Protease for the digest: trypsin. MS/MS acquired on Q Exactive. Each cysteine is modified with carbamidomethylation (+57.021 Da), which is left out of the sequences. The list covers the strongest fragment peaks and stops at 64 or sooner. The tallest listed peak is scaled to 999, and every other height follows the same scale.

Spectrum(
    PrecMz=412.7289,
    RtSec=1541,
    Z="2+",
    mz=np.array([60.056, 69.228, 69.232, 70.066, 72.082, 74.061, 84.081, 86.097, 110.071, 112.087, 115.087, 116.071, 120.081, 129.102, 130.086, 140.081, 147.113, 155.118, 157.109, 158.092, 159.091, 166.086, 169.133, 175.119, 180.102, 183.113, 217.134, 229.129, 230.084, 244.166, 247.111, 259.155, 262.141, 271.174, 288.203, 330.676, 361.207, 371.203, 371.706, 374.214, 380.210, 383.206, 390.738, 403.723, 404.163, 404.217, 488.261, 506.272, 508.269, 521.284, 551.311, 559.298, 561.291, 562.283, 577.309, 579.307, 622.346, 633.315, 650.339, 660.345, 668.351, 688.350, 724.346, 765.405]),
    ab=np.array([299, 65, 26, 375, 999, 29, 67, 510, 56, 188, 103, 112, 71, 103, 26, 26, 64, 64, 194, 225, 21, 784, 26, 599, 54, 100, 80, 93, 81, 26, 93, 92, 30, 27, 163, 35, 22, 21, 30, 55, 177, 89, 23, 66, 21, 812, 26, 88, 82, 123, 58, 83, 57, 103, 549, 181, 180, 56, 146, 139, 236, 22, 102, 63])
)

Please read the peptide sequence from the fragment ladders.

For precursor m/z 412.7289 and charge 2+: neutral mass 823.443 Da.

The y series goes from the C-terminus, and its starting value is water plus a proton (19.018):
y1 175.119: +156.101 = R
y? 374.214: +199.095 = a gap that could be A + Q
y? 521.284: +147.070 = F
y? 668.351: +147.067 = F
Last y -> MH+ (whole peptide): 156.10 = R

Start at 1.007 (a proton) and follow the b series from the N-terminus:
b? 508.269: +507.262 = residues not identified by this step
b? 579.307: +71.038 = A
b? 650.339: +71.032 = A
Remainder from the last b ion to MH+ minus water: 156.10 = R

Across the two ladders, b 508.269 to the complement of y 374.214: 57.03 = G

The peptide RFFGAAR is the match, with a theoretical mass of 823.445 Da.

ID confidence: very strong, 99%
Peak annotations: precursor-NH3^2+ at 404.217, y1 at 175.119, y6 at 668.351, y1-NH3 at 158.092, y1-H2O at 157.109, R-NH3 immonium at 112.087, b5 at 579.307, a6 at 622.346, b6 at 650.339, y5 at 521.284, b5-NH3 at 562.283, y2-NH3 at 229.129, b4 at 508.269, F immonium at 120.081, precursor-H2O^2+ at 403.723, a5 at 551.311, b5-H2O at 561.291, b6-NH3 at 633.315, y4 at 374.214